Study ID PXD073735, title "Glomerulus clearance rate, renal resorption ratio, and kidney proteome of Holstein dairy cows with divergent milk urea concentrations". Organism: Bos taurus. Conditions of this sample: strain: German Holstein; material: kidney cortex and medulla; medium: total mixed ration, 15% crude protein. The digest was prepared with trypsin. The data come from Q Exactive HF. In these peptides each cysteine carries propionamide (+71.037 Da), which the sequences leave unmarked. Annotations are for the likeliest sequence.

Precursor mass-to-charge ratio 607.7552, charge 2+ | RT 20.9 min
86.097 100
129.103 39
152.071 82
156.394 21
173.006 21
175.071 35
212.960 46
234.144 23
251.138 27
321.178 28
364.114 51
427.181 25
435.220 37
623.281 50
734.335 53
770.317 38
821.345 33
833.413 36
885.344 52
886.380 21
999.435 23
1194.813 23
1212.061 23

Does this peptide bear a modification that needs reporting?
Yes. Present: oxidation on M5.

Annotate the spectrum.
86.097  immonium L/I
129.103  y1-H2O+
234.144  y2+
321.178  y3+
427.181  b4-H2O+
435.220  y4+
623.281  y6+
770.317  y7+
821.345  y8-CH4SO+
885.344  y8+

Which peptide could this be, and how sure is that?
ESIDM(+15.99)GMNSSK [98%]